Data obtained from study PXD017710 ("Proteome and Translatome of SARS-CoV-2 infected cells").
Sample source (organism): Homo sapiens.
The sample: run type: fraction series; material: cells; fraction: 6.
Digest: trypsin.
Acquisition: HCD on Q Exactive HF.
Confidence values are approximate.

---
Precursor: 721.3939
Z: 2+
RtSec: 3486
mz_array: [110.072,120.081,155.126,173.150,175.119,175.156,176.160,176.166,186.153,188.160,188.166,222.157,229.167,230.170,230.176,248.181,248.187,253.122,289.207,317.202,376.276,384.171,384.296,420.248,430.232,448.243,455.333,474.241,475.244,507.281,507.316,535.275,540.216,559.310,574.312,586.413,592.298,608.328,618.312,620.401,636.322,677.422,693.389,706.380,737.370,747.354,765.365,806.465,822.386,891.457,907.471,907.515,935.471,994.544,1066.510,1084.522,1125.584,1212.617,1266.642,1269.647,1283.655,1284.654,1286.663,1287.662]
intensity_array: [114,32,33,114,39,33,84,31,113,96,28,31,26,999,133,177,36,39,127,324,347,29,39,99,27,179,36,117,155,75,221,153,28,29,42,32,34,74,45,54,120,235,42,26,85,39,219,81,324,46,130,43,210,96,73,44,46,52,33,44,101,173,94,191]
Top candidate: [+229.1629]-SMSTEGLMK[+229.1629] (0.99)
Modified residues: a TMT 6/10/11-plex tag on the N-terminus and a TMT 6/10/11-plex tag on K9 | Error: +0.7 ppm | Backbone bonds with an ion: 8 of 8 | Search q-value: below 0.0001 | Protein: Citrate synthase, mitochondrial (CS, O75390) | Organism: Homo sapiens | Residues the ladder does not order: none
What each peak is:
ion	m/z
y1 +K[+229.1629]	376.276
y2 +M	507.316
y3 +L	620.401
y4 +G	677.422
y5 +E	806.465
y6 +T	907.515
y7 +S	994.544
y8 +M	1125.584
b1 +[+229.1629]-S	317.202
b2 +M	448.243
b3 +S	535.275
b4 +T	636.322
b5 +E	765.365
b6 +G	822.386
b7 +L	935.471
b8 +M	1066.510
b2-18	430.232
b4-18	618.312
b5-18	747.354
a1	289.207
a2	420.248
a3	507.281
a4	608.328
a5	737.370
a7	907.471
intact tag	230.170